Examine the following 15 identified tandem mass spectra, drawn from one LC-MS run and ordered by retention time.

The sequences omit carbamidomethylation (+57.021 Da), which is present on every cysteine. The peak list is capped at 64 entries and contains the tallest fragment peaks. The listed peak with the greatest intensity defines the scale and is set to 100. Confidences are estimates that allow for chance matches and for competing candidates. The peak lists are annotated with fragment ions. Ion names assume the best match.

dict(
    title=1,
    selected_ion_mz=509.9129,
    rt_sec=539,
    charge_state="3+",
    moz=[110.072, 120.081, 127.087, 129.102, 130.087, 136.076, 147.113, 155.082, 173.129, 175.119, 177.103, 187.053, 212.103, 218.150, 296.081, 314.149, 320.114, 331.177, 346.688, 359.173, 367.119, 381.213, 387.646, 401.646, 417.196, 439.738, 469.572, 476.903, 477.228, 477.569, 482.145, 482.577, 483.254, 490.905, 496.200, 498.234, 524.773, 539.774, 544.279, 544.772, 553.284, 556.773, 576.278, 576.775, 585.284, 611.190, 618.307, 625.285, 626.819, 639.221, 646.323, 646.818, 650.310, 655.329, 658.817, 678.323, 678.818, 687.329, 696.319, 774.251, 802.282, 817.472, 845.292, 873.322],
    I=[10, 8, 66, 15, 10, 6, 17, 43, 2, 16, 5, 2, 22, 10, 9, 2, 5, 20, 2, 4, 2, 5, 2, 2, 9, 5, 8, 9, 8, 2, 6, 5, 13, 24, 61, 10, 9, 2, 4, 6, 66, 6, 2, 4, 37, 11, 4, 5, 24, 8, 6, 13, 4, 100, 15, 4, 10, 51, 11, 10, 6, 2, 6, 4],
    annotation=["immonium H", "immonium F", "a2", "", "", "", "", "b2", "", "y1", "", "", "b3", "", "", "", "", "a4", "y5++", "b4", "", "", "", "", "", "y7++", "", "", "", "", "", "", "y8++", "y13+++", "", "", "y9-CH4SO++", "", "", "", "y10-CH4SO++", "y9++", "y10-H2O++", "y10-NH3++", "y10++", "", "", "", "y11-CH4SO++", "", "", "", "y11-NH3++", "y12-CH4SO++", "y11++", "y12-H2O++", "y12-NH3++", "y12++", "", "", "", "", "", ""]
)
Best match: GPGFGM(ox)SVSHSHRR
Assignment confidence: confident, 99%
Modifications: oxidation on M6 | Monoisotopic mass: 1526.7161 Da | Explained intensity: 65% | Bond coverage: 9 of 13

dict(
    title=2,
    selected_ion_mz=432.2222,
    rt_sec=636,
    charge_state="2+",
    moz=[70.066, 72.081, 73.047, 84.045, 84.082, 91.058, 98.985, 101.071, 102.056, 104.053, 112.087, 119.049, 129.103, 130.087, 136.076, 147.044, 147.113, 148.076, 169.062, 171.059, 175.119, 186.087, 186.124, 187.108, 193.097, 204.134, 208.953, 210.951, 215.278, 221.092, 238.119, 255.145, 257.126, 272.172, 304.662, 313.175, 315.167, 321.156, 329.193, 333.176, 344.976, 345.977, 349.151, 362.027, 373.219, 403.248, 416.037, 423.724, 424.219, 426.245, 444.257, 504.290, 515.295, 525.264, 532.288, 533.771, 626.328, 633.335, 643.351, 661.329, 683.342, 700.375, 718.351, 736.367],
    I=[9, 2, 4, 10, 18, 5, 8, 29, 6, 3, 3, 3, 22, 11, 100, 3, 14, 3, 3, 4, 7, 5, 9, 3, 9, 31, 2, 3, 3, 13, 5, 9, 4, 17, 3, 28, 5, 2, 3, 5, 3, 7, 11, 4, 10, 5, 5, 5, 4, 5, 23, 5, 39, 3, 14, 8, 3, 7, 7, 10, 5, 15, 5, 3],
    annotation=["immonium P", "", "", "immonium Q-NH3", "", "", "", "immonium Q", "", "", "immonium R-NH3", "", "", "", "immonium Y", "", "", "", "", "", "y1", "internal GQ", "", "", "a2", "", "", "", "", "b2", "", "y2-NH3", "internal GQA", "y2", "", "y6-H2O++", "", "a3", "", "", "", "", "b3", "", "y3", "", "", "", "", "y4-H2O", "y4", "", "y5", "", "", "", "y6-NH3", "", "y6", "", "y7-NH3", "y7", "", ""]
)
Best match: YGQAATPR
Assignment confidence: confident, 99%
Modifications: none | Monoisotopic mass: 862.4297 Da | Explained intensity: 58% | Bond coverage: 7 of 7
Likely co-fragmented peptide: RVFEEGK [z=2] - y1 at 147.113, y2 at 204.134, y3 at 333.176, b3 at 403.248, b4 at 532.288, b5 at 661.329, b6 at 718.351

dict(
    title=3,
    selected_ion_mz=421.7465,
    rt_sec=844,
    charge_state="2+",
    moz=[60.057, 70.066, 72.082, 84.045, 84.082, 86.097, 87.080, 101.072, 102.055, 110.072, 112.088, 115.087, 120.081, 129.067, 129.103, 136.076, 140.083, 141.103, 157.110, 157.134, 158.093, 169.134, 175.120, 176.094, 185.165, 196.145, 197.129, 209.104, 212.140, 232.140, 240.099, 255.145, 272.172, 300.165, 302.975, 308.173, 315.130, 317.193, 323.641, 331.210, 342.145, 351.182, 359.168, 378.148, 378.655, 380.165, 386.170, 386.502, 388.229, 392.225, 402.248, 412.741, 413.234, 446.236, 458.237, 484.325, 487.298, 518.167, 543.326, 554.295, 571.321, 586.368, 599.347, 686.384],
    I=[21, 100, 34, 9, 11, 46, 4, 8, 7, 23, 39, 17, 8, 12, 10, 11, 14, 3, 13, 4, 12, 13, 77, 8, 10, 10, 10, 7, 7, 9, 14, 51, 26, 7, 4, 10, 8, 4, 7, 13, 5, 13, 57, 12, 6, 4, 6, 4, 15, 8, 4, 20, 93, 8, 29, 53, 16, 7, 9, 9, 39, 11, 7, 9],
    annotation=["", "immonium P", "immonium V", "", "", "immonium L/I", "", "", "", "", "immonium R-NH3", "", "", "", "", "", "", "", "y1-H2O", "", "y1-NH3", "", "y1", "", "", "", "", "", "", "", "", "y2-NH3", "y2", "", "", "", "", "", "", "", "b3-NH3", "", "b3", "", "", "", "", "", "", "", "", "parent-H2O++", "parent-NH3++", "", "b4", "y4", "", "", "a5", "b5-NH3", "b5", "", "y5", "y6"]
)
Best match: RSDVLPR
Assignment confidence: confident, 99%
Modifications: none | Monoisotopic mass: 841.4770 Da | Explained intensity: 64% | Bond coverage: 6 of 6
Likely co-fragmented peptide: EQVVAAAR [z=2] - y3 at 317.193, y4 at 388.229, y5 at 487.298, y6 at 586.368

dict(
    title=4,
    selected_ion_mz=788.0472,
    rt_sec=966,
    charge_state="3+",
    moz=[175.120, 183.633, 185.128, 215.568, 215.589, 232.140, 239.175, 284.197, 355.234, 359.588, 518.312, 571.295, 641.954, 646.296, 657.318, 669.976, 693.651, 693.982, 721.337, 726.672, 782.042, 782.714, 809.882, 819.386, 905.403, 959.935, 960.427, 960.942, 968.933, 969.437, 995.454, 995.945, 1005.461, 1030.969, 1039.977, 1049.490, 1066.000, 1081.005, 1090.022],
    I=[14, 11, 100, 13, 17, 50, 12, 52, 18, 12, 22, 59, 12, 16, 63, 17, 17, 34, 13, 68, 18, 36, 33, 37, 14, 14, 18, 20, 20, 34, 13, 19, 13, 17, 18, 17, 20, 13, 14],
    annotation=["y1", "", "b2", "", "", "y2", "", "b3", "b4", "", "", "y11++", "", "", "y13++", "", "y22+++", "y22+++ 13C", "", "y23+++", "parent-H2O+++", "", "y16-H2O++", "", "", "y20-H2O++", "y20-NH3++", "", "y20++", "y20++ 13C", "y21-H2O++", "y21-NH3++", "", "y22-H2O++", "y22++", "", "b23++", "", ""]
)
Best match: ALVAAGAGDHADGDRPGAEAGRDGR
Assignment confidence: fairly confident, 90%
Modifications: none | Monoisotopic mass: 2361.1170 Da | Explained intensity: 69% | Bond coverage: 8 of 24

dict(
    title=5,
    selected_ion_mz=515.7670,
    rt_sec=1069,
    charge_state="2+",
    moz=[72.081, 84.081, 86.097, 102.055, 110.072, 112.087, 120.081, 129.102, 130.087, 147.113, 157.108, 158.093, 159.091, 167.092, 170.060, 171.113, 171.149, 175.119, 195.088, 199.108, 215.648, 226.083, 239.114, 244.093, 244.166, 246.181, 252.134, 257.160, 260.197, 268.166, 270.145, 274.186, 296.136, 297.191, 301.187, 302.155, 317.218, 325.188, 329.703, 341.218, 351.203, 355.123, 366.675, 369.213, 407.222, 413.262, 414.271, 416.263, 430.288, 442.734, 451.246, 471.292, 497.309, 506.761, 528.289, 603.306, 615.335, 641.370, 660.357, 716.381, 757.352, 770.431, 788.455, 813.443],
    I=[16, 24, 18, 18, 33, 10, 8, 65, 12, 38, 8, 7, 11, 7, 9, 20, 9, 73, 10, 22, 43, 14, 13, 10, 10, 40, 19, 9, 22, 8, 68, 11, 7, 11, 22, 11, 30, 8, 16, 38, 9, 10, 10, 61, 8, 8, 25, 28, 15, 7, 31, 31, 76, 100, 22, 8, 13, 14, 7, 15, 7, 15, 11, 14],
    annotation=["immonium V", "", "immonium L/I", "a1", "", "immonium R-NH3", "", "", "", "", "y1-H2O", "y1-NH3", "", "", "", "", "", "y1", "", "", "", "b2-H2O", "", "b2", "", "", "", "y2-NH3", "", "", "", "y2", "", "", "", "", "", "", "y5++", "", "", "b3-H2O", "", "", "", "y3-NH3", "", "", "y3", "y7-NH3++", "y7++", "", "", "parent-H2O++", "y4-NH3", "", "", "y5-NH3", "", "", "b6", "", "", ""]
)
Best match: ENELDRVR
Assignment confidence: confident, 99%
Modifications: none | Monoisotopic mass: 1029.5203 Da | Explained intensity: 31% | Bond coverage: 6 of 7

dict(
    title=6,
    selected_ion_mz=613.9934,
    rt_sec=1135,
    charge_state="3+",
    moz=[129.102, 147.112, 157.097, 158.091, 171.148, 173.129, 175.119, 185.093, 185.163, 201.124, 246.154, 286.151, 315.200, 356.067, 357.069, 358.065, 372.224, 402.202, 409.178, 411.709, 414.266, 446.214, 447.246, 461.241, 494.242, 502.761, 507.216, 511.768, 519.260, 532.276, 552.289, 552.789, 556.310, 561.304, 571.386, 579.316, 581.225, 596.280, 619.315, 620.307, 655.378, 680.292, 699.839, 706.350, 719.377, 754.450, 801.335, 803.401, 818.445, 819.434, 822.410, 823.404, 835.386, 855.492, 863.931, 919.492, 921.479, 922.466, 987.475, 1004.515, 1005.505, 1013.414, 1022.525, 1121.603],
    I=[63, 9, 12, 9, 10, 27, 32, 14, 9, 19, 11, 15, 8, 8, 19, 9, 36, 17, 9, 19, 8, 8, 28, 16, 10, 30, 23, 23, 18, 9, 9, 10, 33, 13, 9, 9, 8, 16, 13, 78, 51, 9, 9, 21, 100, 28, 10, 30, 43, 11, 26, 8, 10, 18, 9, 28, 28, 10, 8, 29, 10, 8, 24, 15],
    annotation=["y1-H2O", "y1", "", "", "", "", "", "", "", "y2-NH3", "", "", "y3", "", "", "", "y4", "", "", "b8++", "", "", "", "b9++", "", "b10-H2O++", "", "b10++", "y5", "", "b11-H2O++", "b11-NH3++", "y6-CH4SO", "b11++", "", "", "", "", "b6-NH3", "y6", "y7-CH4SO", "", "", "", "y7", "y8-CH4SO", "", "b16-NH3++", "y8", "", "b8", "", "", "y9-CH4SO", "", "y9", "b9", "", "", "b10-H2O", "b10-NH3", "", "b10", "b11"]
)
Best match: IKEAHGGEVTVVTM(ox)GPAK
Assignment confidence: confident, 99%
Modifications: oxidation on M14 | Monoisotopic mass: 1838.9560 Da | Explained intensity: 65% | Bond coverage: 9 of 17

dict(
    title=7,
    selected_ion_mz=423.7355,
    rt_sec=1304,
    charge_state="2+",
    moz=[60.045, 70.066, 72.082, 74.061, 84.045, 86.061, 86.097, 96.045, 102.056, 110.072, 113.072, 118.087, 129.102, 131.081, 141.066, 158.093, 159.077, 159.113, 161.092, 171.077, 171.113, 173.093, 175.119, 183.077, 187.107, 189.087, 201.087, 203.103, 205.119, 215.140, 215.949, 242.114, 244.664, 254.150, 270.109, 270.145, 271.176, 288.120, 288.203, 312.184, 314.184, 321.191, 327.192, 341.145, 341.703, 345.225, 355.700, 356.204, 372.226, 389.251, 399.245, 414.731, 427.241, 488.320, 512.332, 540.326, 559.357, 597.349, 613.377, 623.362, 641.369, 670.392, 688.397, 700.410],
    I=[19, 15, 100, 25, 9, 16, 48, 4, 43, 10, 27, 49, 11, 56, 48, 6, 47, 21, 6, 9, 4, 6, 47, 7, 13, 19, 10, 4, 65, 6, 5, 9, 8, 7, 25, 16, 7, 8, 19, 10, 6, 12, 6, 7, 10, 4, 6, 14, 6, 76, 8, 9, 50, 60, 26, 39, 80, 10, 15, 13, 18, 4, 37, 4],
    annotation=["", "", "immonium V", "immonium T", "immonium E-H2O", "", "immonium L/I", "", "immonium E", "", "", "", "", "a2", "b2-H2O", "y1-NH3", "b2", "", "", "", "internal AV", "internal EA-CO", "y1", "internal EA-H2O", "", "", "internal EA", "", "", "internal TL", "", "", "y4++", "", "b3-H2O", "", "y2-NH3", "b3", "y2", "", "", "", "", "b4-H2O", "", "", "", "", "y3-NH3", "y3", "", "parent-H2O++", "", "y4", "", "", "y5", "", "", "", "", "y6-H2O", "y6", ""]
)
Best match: GTEAVTLR
Assignment confidence: fairly confident, 90%
Modifications: none | Monoisotopic mass: 845.4607 Da | Explained intensity: 58% | Bond coverage: 6 of 7
Likely co-fragmented peptide: RAQALTSV [z=2] - y1 at 118.087, y2 at 205.119, b3 at 356.204, b4 at 427.241, b5 at 540.326, b6 at 641.369

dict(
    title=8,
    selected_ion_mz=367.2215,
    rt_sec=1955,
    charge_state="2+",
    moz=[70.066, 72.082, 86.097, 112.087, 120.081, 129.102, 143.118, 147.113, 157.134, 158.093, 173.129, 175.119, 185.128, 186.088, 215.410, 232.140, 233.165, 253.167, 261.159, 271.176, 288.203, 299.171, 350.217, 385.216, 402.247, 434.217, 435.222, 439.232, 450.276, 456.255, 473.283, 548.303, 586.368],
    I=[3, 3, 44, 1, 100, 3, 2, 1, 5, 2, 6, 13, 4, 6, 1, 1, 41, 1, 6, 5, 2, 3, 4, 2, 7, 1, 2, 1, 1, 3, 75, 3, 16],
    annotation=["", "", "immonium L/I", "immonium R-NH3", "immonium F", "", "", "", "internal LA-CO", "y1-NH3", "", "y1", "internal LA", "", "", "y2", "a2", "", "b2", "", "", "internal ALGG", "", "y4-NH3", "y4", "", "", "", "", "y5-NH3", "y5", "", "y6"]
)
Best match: FLALGGR
Assignment confidence: confident, 99%
Modifications: none | Monoisotopic mass: 732.4283 Da | Explained intensity: 88% | Bond coverage: 5 of 6

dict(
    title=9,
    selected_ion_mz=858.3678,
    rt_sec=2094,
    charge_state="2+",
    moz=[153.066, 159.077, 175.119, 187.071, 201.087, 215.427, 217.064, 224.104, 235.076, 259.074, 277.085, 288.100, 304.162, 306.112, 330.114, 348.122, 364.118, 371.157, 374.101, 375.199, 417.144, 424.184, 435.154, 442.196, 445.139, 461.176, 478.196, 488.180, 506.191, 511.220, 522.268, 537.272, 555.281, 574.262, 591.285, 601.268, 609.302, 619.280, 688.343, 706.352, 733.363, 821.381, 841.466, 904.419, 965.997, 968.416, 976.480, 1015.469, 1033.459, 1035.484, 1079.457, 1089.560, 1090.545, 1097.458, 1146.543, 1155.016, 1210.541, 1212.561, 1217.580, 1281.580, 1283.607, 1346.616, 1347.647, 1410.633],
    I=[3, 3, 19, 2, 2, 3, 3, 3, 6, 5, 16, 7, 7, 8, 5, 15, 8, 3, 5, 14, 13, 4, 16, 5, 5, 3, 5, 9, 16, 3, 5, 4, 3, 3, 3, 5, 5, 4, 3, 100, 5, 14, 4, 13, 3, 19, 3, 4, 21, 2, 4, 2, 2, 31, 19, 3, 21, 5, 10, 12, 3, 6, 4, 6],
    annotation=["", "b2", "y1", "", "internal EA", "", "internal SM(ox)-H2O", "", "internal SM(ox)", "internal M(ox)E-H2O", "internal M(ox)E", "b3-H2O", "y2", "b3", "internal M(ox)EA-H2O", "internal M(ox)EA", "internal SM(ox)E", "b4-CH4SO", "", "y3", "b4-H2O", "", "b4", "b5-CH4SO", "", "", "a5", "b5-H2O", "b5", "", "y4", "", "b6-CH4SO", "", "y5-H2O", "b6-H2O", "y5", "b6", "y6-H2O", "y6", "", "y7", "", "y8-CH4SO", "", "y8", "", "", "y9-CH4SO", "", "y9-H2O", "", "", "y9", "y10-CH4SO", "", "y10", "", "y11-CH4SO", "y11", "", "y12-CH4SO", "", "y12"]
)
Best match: ASM(ox)EALEM(ox)DPSFAER
Assignment confidence: confident, 99%
Modifications: oxidation on M3 and oxidation on M8 | Monoisotopic mass: 1714.7178 Da | Explained intensity: 86% | Bond coverage: 13 of 14

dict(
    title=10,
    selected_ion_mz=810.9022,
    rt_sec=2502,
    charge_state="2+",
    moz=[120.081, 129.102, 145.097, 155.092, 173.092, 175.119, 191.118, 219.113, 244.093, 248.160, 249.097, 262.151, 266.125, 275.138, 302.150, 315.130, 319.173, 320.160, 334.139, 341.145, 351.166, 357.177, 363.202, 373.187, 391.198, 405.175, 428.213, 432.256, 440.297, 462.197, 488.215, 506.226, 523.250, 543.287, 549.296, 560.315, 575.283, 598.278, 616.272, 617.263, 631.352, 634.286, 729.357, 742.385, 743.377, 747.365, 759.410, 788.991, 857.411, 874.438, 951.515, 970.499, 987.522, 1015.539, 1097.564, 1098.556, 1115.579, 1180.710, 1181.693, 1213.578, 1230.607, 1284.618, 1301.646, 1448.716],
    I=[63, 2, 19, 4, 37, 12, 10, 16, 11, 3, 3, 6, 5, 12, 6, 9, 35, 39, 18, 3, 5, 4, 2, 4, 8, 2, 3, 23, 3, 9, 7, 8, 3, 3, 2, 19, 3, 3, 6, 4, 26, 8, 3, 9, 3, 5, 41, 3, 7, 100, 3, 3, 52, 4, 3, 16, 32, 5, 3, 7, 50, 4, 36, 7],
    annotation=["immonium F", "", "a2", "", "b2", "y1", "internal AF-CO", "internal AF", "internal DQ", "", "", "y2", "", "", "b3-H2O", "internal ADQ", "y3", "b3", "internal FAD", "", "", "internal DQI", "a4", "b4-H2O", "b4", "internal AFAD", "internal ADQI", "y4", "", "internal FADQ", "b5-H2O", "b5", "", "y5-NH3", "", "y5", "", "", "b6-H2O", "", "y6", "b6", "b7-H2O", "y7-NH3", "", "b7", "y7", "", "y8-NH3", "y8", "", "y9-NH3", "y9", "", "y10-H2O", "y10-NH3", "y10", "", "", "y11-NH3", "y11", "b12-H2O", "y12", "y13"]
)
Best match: TAFADQIDQAQLGSR
Assignment confidence: confident, 99%
Modifications: none | Monoisotopic mass: 1619.7903 Da | Explained intensity: 91% | Bond coverage: 13 of 14

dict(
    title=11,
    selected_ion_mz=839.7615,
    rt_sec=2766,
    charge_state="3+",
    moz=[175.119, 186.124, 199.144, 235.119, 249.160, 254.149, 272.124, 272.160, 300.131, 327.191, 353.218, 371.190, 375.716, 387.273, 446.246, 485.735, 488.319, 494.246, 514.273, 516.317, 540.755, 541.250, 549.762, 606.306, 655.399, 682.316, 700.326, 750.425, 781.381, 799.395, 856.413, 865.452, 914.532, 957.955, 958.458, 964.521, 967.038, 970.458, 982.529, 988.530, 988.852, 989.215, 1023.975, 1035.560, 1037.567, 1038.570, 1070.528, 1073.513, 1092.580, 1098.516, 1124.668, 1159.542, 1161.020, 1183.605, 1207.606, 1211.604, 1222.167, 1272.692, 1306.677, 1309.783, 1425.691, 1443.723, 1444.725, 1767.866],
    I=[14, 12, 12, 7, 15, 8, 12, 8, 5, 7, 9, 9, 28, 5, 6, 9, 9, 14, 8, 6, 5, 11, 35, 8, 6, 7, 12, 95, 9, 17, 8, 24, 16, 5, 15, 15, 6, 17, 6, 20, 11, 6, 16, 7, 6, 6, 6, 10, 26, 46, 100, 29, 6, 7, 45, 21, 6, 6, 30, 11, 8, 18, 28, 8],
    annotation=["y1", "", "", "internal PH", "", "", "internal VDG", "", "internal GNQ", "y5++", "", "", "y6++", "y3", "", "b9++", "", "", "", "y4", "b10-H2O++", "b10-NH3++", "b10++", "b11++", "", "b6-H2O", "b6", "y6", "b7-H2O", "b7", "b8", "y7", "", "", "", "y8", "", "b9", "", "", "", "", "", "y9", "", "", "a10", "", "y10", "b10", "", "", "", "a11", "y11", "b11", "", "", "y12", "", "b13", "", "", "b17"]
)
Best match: EGDRIEVGNQIVDGAVDPHEVLR
Assignment confidence: confident, 99%
Modifications: none | Monoisotopic mass: 2516.2619 Da | Explained intensity: 56% | Bond coverage: 16 of 22
Likely co-fragmented peptide: VVGDVMGNYHPHGDSAIYDTLVR [z=3] - b2 at 199.144, b4 at 371.190, y4 at 488.319, y9 at 1037.567, y13 at 1443.723

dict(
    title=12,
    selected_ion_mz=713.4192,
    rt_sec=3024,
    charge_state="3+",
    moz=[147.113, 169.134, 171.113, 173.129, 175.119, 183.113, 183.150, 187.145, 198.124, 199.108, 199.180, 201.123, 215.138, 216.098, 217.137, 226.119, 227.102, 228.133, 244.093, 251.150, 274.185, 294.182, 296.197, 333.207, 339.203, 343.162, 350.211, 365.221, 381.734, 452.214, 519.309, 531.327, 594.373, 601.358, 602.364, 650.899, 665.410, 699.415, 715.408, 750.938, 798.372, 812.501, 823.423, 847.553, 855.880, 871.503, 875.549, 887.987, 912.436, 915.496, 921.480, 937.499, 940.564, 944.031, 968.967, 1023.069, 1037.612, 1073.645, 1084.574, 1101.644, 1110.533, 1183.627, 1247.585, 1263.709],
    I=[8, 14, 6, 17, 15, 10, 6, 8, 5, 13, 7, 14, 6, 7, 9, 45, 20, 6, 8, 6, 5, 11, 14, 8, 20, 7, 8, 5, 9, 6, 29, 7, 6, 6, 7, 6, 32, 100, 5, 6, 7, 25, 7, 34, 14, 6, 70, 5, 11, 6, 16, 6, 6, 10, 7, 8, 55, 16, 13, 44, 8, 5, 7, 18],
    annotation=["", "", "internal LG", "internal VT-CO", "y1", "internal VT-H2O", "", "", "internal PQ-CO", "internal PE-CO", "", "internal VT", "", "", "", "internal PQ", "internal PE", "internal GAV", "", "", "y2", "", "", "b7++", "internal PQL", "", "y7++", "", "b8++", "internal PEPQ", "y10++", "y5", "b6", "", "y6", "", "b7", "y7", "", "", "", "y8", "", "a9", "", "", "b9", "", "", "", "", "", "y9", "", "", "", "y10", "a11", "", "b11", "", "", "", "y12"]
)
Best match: RPLGAVAPLPEPQLPAGVTVR
Assignment confidence: confident, 99%
Modifications: none | Monoisotopic mass: 2137.2372 Da | Explained intensity: 71% | Bond coverage: 12 of 20

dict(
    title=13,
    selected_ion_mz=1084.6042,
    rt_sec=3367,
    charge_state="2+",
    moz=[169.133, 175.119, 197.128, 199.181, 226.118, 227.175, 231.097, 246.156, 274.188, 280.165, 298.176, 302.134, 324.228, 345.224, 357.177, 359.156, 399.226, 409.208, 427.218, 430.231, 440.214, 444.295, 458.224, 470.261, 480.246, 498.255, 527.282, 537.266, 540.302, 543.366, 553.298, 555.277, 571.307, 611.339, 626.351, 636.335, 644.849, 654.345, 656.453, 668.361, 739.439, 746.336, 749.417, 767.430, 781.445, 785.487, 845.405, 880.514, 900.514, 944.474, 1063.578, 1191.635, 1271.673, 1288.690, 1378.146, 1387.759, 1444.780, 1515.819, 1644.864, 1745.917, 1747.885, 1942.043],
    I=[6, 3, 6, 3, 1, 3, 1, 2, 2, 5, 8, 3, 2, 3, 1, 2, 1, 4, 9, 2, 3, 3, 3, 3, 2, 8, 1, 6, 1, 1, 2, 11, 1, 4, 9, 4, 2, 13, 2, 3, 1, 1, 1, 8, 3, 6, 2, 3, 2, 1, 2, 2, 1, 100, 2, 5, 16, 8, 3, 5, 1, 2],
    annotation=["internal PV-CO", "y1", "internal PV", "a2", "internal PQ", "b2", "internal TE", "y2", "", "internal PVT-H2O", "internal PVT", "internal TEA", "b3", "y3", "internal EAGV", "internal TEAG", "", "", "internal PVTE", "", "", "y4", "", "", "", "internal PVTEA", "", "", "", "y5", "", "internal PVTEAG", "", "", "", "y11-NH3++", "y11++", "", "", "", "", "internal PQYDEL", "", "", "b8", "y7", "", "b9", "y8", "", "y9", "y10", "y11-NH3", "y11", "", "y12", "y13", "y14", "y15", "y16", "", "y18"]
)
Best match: IIPVTEAGVPQYDELVVVAR
Assignment confidence: confident, 99%
Modifications: none | Monoisotopic mass: 2167.1889 Da | Explained intensity: 76% | Bond coverage: 17 of 19

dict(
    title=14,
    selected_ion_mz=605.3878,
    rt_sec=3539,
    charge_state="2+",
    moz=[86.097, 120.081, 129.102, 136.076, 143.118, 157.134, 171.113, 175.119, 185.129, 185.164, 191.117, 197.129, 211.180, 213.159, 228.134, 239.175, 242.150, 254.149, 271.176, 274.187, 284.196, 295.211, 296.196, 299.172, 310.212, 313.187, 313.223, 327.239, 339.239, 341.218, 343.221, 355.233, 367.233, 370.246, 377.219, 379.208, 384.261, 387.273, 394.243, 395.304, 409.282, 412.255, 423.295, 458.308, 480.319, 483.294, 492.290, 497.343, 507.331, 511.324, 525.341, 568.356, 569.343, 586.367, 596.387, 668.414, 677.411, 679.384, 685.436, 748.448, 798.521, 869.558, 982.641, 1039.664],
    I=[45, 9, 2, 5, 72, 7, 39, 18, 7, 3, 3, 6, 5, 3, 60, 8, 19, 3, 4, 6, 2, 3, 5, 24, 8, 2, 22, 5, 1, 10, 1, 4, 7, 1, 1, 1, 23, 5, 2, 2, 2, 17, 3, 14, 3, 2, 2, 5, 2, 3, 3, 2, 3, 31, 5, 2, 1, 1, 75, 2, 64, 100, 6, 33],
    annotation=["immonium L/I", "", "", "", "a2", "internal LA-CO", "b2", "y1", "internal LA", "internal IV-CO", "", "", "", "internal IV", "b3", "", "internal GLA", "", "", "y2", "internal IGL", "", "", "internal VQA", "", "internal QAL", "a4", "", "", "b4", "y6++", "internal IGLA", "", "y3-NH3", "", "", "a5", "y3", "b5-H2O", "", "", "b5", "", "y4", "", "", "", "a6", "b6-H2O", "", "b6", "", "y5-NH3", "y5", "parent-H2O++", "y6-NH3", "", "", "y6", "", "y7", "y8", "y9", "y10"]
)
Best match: GIGLAIVQALVR
Assignment confidence: confident, 99%
Modifications: none | Monoisotopic mass: 1208.7605 Da | Explained intensity: 88% | Bond coverage: 10 of 11

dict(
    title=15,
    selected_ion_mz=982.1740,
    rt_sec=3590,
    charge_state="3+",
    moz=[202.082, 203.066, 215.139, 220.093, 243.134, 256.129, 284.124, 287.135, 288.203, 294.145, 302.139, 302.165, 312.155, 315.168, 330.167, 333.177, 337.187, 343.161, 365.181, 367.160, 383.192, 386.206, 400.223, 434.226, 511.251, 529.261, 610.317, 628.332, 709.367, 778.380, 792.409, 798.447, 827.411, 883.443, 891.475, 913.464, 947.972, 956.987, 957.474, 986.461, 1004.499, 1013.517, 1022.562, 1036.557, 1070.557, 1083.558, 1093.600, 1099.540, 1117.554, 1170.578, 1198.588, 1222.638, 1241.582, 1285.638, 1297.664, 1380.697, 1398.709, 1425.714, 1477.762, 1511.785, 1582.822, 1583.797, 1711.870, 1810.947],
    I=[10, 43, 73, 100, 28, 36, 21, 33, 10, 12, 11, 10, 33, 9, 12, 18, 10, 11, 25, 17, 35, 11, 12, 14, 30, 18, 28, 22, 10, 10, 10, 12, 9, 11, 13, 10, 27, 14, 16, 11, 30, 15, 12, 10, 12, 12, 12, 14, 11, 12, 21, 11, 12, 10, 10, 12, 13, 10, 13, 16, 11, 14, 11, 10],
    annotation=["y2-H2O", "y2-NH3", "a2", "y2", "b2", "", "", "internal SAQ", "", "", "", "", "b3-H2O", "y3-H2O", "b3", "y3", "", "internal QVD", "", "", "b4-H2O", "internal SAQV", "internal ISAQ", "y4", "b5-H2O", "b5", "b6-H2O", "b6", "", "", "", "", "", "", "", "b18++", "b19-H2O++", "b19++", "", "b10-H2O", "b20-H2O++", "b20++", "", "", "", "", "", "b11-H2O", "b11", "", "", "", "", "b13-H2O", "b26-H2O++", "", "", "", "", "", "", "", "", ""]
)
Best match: EISAQVDGGFISVTHQGVSILAETATLSN
Assignment confidence: fairly confident, 90%
Modifications: none | Monoisotopic mass: 2943.4825 Da | Explained intensity: 60% | Bond coverage: 11 of 28

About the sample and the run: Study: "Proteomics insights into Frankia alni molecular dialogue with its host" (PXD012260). Origin (species): Frankia alni ACN14a. Peptides were generated by digestion with trypsin. Instrument: Q Exactive.